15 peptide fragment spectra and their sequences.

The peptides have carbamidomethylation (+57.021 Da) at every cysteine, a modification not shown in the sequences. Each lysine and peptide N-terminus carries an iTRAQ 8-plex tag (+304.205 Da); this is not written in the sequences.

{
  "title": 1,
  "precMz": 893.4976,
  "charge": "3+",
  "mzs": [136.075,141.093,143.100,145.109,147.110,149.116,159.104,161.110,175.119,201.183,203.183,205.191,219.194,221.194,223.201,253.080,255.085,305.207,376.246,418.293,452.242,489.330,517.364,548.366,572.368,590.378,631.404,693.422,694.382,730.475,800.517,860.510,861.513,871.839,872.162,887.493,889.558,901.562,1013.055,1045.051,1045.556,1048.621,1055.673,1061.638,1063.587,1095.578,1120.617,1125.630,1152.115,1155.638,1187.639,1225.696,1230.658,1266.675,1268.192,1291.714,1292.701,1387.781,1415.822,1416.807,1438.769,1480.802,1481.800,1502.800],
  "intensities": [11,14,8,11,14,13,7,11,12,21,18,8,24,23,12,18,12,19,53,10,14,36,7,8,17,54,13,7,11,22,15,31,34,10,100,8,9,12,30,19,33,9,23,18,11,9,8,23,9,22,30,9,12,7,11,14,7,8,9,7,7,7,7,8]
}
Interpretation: ALTPLTFQDYVTAM(ox)QAKR
P(correct): 99%
Mass error: -0.5 ppm | Matched intensity: 47% | Measured neutral mass: 2677.471 Da | Stretches of unproven order: P4-L5, Y10-V11, T12-K17
Marked peaks: 136.075 is imm Y, 175.119 is y1, 376.246 is b1, 489.330 is b2, 572.368 is b3-H2O, 590.378 is b3, 694.382 is y9++, 800.517 is b5, 872.162 is p-CH4SO+++, 887.493 is p-H2O+++, 901.562 is b6, 1013.055 is y15-CH4SO++, 1045.051 is y15++, 1045.556 is y15++ isotope, 1048.621 is b7, 1061.638 is y7-CH4SO, 1095.578 is y16++, 1125.630 is y7, 1152.115 is y17++, 1291.714 is b9, 1387.781 is y9, 1502.800 is y10

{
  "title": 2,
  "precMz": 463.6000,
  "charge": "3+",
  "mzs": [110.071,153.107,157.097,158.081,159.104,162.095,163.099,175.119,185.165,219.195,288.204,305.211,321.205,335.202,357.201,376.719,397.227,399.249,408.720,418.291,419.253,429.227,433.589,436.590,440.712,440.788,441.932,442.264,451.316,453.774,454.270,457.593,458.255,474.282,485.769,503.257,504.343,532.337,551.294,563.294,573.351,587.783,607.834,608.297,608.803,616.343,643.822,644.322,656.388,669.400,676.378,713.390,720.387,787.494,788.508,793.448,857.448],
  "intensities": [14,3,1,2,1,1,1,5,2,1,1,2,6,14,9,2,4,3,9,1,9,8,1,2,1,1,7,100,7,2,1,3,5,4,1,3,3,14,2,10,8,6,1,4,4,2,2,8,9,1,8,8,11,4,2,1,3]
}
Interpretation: NIHM(ox)VWLR
P(correct): 99%
Mass error: +5.8 ppm | Matched intensity: 67% | Measured neutral mass: 1387.778 Da | Stretches of unproven order: none
Marked peaks: 110.071 is imm H, 175.119 is y1, 288.204 is y2, 305.211 is intact tag, 335.202 is b3++, 397.227 is y6-CH4SO++, 408.720 is b4++, 419.253 is b1, 429.227 is y6++, 442.264 is p-CH4SO+++, 457.593 is p-H2O+++, 458.255 is b5++, 474.282 is y3, 485.769 is y7++, 504.343 is a2, 532.337 is b2, 551.294 is b6++, 573.351 is y4, 607.834 is b7++, 656.388 is y5-CH4SO, 669.400 is b3, 720.387 is y5, 793.448 is y6-CH4SO, 857.448 is y6

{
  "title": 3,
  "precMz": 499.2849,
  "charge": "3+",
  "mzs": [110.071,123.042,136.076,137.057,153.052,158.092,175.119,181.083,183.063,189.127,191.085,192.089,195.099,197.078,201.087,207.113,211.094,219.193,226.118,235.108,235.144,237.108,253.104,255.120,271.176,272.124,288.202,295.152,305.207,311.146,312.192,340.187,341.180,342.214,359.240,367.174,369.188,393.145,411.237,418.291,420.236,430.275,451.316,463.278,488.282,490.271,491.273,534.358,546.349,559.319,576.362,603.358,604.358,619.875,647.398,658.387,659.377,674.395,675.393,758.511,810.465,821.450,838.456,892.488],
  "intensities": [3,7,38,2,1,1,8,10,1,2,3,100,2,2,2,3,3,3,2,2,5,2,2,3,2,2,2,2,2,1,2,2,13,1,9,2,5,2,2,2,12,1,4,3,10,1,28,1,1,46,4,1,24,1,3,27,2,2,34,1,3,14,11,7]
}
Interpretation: DALAYVAEALR
P(correct): 99%
Mass error: -1.4 ppm | Matched intensity: 59% | Measured neutral mass: 1494.833 Da | Stretches of unproven order: none
Marked peaks: 136.076 is imm Y, 158.092 is y1-NH3, 175.119 is y1, 201.087 is int(AE), 207.113 is int(AY-CO), 235.108 is int(AY), 271.176 is y2-NH3, 272.124 is int(AEA), 288.202 is y2, 342.214 is y3-NH3, 359.240 is y3, 420.236 is b1, 463.278 is a2, 488.282 is y4, 491.273 is b2, 559.319 is y5, 576.362 is a3, 604.358 is b3, 647.398 is a4, 658.387 is y6, 675.393 is b4, 810.465 is a5, 821.450 is y7, 838.456 is b5, 892.488 is y8

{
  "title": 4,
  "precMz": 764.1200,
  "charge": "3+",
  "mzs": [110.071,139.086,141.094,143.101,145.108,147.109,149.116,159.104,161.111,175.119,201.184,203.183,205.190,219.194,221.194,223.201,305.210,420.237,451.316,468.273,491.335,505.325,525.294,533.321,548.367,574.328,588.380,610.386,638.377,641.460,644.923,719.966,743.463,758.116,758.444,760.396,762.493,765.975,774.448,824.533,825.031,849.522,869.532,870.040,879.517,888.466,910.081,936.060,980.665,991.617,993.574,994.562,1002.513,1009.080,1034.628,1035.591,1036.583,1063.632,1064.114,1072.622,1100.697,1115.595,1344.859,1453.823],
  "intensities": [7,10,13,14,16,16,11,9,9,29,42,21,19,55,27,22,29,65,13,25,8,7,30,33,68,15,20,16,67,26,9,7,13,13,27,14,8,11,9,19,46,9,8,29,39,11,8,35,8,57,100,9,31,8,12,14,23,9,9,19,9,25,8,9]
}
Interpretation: DLPLKLNQWSNVVR
P(correct): 99%
Mass error: -1.6 ppm | Matched intensity: 31% | Measured neutral mass: 2289.338 Da | Stretches of unproven order: P3-L4, S10-V12
Marked peaks: 175.119 is y1, 305.210 is intact tag, 420.237 is b1, 505.325 is a2, 533.321 is b2, 574.328 is y5, 588.380 is b5++, 644.923 is b6++, 743.463 is b4, 758.116 is p-H2O+++, 758.444 is p-NH3+++, 765.975 is b8++, 774.448 is y10++, 879.517 is y12++, 888.466 is y7, 936.060 is y13++, 1002.513 is y8, 1009.080 is b12++, 1115.595 is y9

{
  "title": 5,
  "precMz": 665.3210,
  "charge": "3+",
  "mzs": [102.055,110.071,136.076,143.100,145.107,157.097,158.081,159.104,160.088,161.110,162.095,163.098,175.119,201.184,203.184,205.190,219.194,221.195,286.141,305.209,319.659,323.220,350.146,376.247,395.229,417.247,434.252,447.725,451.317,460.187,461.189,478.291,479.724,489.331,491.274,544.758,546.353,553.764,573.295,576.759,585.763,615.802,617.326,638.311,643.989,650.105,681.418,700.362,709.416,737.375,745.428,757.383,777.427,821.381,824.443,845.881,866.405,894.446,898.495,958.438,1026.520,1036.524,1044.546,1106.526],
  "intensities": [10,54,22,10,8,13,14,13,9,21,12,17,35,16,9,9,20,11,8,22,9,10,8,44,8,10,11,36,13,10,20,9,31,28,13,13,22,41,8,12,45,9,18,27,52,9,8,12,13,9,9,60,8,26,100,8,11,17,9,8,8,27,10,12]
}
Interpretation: ALGYDPDHGM(ox)AEIER
P(correct): 99%
Mass error: -5.3 ppm | Matched intensity: 63% | Measured neutral mass: 1992.941 Da | Stretches of unproven order: P6-D7, A11-E12, I13-E14
Marked peaks: 102.055 is imm E, 110.071 is imm H, 136.076 is imm Y, 175.119 is y1, 350.146 is int(PDH), 376.247 is b1, 417.247 is y3, 447.725 is y8-CH4SO++, 479.724 is y8++, 489.331 is b2, 546.353 is b3, 553.764 is y10-CH4SO++, 576.759 is y10-H2O++, 585.763 is y10++, 615.802 is b9++, 617.326 is y5, 643.989 is p-CH4SO+++, 681.418 is a4, 700.362 is y6-CH4SO, 709.416 is b4, 757.383 is y7-CH4SO, 821.381 is y7, 824.443 is b5, 894.446 is y8-CH4SO, 958.438 is y8, 1036.524 is b7, 1106.526 is y10-CH4SO

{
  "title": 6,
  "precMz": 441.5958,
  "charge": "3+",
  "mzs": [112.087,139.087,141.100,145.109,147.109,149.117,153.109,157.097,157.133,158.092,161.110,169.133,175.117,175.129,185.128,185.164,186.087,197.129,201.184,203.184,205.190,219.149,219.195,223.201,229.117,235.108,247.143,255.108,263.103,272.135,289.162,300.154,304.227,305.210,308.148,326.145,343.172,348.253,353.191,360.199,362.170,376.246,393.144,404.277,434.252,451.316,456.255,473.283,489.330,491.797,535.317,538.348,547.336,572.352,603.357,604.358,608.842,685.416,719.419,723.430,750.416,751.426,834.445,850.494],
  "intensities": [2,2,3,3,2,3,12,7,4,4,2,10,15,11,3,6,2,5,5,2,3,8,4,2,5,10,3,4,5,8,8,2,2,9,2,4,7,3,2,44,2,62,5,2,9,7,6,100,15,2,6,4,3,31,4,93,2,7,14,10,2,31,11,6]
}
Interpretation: AIDFVLANR
P(correct): 99%
Mass error: -0.4 ppm | Matched intensity: 77% | Measured neutral mass: 1321.766 Da | Stretches of unproven order: none
Marked peaks: 112.087 is imm R-NH3, 157.133 is int(LA-CO), 158.092 is y1-NH3, 175.117 is y1, 185.128 is int(LA), 186.087 is int(AN), 219.149 is int(FV-CO), 229.117 is int(ID), 235.108 is int(DF-CO), 247.143 is int(FV), 263.103 is int(DF), 272.135 is y2-NH3, 289.162 is y2, 305.210 is intact tag, 343.172 is y3-NH3, 348.253 is a1, 360.199 is y3, 362.170 is int(DFV), 376.246 is b1, 456.255 is y4-NH3, 473.283 is y4, 489.330 is b2, 572.352 is y5, 604.358 is b3, 719.419 is y6, 723.430 is a4, 751.426 is b4, 834.445 is y7, 850.494 is b5

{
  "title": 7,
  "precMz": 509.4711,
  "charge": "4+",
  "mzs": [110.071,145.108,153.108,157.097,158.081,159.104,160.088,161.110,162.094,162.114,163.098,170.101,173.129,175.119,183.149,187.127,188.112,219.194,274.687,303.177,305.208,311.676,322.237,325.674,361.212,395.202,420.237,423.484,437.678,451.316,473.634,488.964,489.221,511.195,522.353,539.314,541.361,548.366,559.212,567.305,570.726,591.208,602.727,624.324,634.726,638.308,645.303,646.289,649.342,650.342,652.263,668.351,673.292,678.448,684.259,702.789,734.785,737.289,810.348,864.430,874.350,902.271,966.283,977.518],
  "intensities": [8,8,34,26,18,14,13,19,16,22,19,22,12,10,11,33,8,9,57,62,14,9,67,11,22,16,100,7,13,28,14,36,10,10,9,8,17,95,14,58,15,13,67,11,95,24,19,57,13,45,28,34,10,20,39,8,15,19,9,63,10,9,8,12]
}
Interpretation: DFTVSCM(ox)HGDM(ox)DQR
P(correct): 99%
Mass error: +0.2 ppm | Matched intensity: 42% | Measured neutral mass: 2033.855 Da | Stretches of unproven order: G9-D12
Marked peaks: 110.071 is imm H, 175.119 is y1, 303.177 is y2, 420.237 is b1, 423.484 is y10+++, 437.678 is y7++, 511.195 is y8++, 539.314 is a2, 559.212 is y9-CH4SO++, 567.305 is b2, 591.208 is y9++, 602.727 is y10-CH4SO++, 634.726 is y10++, 650.342 is b3-H2O, 652.263 is y11-CH4SO++, 668.351 is b3, 673.292 is y6-CH4SO, 684.259 is y11++, 702.789 is y12-CH4SO++, 734.785 is y12++, 737.289 is y6, 810.348 is y7-CH4SO, 874.350 is y7

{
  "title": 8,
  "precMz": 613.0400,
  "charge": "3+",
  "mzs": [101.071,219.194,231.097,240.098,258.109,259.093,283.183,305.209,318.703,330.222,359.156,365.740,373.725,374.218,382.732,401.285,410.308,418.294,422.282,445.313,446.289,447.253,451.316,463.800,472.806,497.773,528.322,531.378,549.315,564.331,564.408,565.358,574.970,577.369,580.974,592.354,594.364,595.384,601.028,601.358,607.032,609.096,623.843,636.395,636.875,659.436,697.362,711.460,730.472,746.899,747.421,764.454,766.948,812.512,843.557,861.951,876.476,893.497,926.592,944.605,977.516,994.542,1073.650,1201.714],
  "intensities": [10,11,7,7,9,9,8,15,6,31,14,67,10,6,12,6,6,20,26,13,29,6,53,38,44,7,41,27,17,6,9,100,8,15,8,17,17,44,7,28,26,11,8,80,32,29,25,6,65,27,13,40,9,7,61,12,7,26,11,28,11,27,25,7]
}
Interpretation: LIQALTEQANK
P(correct): 99%
Mass error: +2.8 ppm | Matched intensity: 54% | Measured neutral mass: 1836.098 Da | Stretches of unproven order: none
Marked peaks: 101.071 is imm Q, 231.097 is int(TE), 240.098 is int(EQ-H2O), 258.109 is int(EQ), 283.183 is y2++, 305.209 is intact tag, 318.703 is y3++, 359.156 is int(TEQ), 374.218 is y4-NH3++, 382.732 is y4++, 418.294 is b1, 447.253 is y5++, 451.316 is y1, 497.773 is y6++, 531.378 is b2, 565.358 is y2, 607.032 is p-H2O+++, 636.395 is y3, 659.436 is b3, 730.472 is b4, 747.421 is y4-NH3, 764.454 is y4, 843.557 is b5, 876.476 is y5-NH3, 893.497 is y5, 926.592 is b6-H2O, 944.605 is b6, 977.516 is y6-NH3, 994.542 is y6, 1073.650 is b7, 1201.714 is b8

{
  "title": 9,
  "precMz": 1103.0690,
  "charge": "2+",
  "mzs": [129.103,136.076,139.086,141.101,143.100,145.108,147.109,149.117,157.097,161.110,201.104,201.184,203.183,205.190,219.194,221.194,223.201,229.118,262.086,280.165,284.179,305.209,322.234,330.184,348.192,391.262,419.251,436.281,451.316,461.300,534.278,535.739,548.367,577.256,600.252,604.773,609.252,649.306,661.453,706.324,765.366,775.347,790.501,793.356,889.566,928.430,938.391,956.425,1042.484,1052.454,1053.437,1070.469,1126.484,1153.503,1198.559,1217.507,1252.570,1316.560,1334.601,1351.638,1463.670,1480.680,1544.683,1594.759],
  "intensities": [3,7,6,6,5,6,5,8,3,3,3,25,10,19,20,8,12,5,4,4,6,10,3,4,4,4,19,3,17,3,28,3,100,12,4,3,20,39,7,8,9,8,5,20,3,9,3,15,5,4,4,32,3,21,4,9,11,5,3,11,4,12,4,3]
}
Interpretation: NDDGSYNM(ox)VVEIPK
P(correct): 99%
Mass error: -0.5 ppm | Matched intensity: 64% | Measured neutral mass: 2204.123 Da | Stretches of unproven order: none
Marked peaks: 136.076 is imm Y, 229.118 is int(VE), 262.086 is int(NM(ox)), 305.209 is intact tag, 391.262 is a1, 419.251 is b1, 451.316 is y1, 534.278 is b2, 548.367 is y2, 649.306 is b3, 661.453 is y3, 706.324 is b4, 765.366 is a5, 775.347 is b5-H2O, 790.501 is y4, 793.356 is b5, 889.566 is y5, 928.430 is a6, 956.425 is b6, 1052.454 is b7-H2O, 1053.437 is b7-NH3, 1070.469 is b7, 1153.503 is b8-CH4SO, 1217.507 is b8, 1252.570 is b9-CH4SO, 1316.560 is b9, 1351.638 is b10-CH4SO, 1480.680 is b11-CH4SO, 1544.683 is b11

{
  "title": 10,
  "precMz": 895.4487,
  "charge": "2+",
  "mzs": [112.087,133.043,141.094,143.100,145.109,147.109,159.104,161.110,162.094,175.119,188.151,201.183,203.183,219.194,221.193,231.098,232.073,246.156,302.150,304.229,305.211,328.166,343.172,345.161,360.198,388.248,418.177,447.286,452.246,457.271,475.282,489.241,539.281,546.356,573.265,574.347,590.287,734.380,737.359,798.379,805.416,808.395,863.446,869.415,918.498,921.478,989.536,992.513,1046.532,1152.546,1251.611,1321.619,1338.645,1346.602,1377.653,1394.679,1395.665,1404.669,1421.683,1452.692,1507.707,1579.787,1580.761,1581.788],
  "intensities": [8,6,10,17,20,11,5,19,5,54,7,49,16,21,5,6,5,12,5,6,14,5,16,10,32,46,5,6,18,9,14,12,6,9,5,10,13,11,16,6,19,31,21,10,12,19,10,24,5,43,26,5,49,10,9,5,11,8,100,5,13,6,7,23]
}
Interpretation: M(ox)SVCALAFTENAR
P(correct): 99%
Mass error: +1.3 ppm | Matched intensity: 53% | Measured neutral mass: 1788.883 Da | Stretches of unproven order: none
Marked peaks: 112.087 is imm R-NH3, 133.043 is imm C(cam), 175.119 is y1, 246.156 is y2, 305.211 is intact tag, 343.172 is y3-NH3, 345.161 is int(CAL), 360.198 is y3, 418.177 is int(SVCA), 452.246 is b1, 475.282 is b2-CH4SO, 489.241 is y4, 539.281 is b2, 573.265 is y5-NH3, 574.347 is b3-CH4SO, 590.287 is y5, 734.380 is b4-CH4SO, 737.359 is y6, 798.379 is b4, 805.416 is b5-CH4SO, 808.395 is y7, 863.446 is p-CH4SO++, 869.415 is b5, 918.498 is b6-CH4SO, 921.478 is y8, 989.536 is b7-CH4SO, 992.513 is y9, 1152.546 is y10, 1251.611 is y11, 1321.619 is y12-NH3, 1338.645 is y12

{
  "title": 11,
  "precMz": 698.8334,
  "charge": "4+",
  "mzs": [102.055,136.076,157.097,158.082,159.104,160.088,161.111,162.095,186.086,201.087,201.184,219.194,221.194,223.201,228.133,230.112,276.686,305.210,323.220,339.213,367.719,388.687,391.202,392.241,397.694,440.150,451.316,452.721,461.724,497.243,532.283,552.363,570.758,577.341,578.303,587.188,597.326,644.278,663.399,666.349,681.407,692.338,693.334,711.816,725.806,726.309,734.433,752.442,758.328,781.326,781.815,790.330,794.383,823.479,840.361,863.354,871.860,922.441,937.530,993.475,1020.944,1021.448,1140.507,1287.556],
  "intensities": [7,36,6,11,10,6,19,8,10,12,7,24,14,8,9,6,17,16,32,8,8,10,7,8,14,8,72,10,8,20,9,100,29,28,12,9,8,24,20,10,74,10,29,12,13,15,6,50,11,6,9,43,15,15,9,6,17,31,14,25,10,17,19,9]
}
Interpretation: SADDTQAM(ox)M(ox)YEYLNAAETK
P(correct): 99%
Mass error: -3.5 ppm | Matched intensity: 55% | Measured neutral mass: 2791.304 Da | Stretches of unproven order: A2-D3, Y10-L13
Marked peaks: 102.055 is imm E, 136.076 is imm Y, 186.086 is int(NA), 201.087 is int(AE), 228.133 is int(LN), 230.112 is int(TQ), 276.686 is y2++, 305.210 is intact tag, 367.719 is y4-H2O++, 392.241 is b1, 440.150 is int(M(ox)YE), 451.316 is y1, 552.363 is y2, 578.303 is b3, 663.399 is y3-H2O, 681.407 is y3, 693.334 is b4, 734.433 is y4-H2O, 752.442 is y4, 794.383 is b5, 823.479 is y5, 922.441 is b6, 937.530 is y6, 993.475 is b7, 1140.507 is b8, 1287.556 is b9

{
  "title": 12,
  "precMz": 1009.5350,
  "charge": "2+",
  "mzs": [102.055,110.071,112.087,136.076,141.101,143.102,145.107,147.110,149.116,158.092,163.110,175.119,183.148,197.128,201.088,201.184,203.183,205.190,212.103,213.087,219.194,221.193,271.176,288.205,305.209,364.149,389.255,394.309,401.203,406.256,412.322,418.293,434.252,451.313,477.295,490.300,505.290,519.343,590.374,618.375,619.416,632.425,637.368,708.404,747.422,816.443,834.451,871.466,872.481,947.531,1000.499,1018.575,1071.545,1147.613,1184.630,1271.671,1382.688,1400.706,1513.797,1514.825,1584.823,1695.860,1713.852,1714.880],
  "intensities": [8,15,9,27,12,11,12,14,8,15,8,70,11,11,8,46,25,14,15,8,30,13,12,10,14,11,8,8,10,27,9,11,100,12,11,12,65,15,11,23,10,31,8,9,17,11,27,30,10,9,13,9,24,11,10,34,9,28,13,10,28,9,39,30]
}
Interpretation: EALESIAEYAFTTLR
P(correct): 99%
Mass error: -6.0 ppm | Matched intensity: 61% | Measured neutral mass: 2017.055 Da | Stretches of unproven order: none
Marked peaks: 102.055 is imm E, 112.087 is imm R-NH3, 136.076 is imm Y, 158.092 is y1-NH3, 175.119 is y1, 201.088 is int(AE), 271.176 is y2-NH3, 288.205 is y2, 364.149 is int(AEY), 389.255 is y3, 401.203 is int(ALES), 406.256 is a1, 434.252 is b1, 477.295 is a2, 490.300 is y4, 505.290 is b2, 590.374 is a3, 618.375 is b3, 637.368 is y5, 708.404 is y6, 747.422 is b4, 816.443 is b5-H2O, 834.451 is b5, 871.466 is y7, 947.531 is b6, 1000.499 is y8, 1018.575 is b7, 1071.545 is y9, 1147.613 is b8, 1184.630 is y10, 1271.671 is y11, 1382.688 is y12-H2O, 1400.706 is y12, 1513.797 is y13, 1584.823 is y14

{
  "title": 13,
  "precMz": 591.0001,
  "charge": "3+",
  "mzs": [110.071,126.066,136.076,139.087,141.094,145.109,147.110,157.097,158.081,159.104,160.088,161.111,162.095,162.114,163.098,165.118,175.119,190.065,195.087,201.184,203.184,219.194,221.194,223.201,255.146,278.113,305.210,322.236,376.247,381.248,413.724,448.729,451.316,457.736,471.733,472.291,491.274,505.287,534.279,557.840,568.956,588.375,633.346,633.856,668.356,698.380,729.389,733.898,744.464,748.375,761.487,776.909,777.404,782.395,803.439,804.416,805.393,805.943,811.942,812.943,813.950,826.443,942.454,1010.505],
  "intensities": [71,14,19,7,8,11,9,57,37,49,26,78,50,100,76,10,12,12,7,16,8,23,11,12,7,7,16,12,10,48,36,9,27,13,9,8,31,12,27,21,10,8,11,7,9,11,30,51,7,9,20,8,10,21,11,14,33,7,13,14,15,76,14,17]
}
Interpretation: AEYNVEPGKR
P(correct): 90%
Mass error: -5.7 ppm | Matched intensity: 15% | Measured neutral mass: 1769.978 Da | Stretches of unproven order: V5-E6, P7-K9
Marked peaks: 136.076 is imm Y, 175.119 is y1, 305.210 is intact tag, 376.247 is b1, 381.248 is y4++, 505.287 is b2, 633.856 is y8++, 668.356 is b3, 698.380 is y9++, 744.464 is y4-NH3, 761.487 is y4, 782.395 is b4, 1010.505 is b6

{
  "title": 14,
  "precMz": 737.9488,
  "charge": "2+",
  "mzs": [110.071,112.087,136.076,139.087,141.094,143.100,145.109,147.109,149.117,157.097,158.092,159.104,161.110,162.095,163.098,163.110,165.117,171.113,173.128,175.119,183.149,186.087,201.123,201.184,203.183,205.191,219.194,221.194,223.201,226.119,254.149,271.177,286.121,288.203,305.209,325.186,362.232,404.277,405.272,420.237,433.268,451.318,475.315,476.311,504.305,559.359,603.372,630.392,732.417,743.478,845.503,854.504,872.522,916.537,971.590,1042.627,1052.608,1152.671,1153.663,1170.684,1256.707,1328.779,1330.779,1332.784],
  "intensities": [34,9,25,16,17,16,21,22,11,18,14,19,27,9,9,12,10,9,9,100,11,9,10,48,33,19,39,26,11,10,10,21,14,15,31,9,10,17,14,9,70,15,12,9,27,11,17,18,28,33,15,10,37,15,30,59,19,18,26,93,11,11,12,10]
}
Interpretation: QAVELAATVLR
P(correct): 99%
Mass error: +0.6 ppm | Matched intensity: 49% | Measured neutral mass: 1473.883 Da | Stretches of unproven order: A7-V9
Marked peaks: 112.087 is imm R-NH3, 158.092 is y1-NH3, 171.113 is int(AV), 173.128 is int(TV-CO), 175.119 is y1, 201.123 is int(TV), 271.177 is y2-NH3, 288.203 is y2, 405.272 is a1, 433.268 is b1, 476.311 is a2, 504.305 is b2, 559.359 is y5, 603.372 is b3, 630.392 is y6, 732.417 is b4, 743.478 is y7, 845.503 is b5, 854.504 is y8-H2O, 872.522 is y8, 916.537 is b6, 971.590 is y9, 1042.627 is y10, 1170.684 is b9-NH3

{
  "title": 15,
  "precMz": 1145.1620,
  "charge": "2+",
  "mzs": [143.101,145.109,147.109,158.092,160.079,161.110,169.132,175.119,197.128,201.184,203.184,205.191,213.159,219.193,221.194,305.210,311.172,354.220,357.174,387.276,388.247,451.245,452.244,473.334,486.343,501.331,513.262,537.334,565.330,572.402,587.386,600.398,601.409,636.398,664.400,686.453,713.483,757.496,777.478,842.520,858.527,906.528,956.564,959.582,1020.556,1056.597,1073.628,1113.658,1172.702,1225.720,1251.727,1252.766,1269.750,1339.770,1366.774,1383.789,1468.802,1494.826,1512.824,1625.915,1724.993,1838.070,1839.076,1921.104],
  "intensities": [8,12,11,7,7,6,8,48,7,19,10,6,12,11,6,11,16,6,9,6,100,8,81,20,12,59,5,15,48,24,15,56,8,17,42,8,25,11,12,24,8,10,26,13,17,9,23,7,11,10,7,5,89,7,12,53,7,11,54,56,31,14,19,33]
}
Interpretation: M(ox)LVIENPVNTTAVTVLVR
P(correct): 99%
Mass error: +0.6 ppm | Matched intensity: 74% | Measured neutral mass: 2288.309 Da | Stretches of unproven order: L16-V17
Marked peaks: 158.092 is y1-NH3, 169.132 is int(PV-CO), 175.119 is y1, 197.128 is int(PV), 213.159 is int(LV), 305.210 is intact tag, 311.172 is int(NPV), 357.174 is int(IEN), 387.276 is y3, 452.244 is b1, 486.343 is y4, 501.331 is b2-CH4SO, 513.262 is int(PVNTT), 537.334 is a2, 565.330 is b2, 587.386 is y5, 600.398 is b3-CH4SO, 636.398 is a3, 664.400 is b3, 686.453 is y6, 713.483 is b4-CH4SO, 757.496 is y7, 777.478 is b4, 858.527 is y8, 906.528 is b5, 956.564 is b6-CH4SO, 959.582 is y9, 1020.556 is b6, 1056.597 is y10-NH3, 1073.628 is y10, 1172.702 is y11, 1251.727 is y12-H2O, 1269.750 is y12, 1366.774 is y13-NH3, 1383.789 is y13, 1494.826 is y14-H2O, 1512.824 is y14, 1625.915 is y15, 1724.993 is y16, 1838.070 is y17, 1839.076 is y17 isotope

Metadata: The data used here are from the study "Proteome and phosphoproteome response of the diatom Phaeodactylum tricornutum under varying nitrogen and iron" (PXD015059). Sample organism: Phaeodactylum tricornutum. Proteins were cut into peptides with trypsin. MS used: LTQ Orbitrap Velos.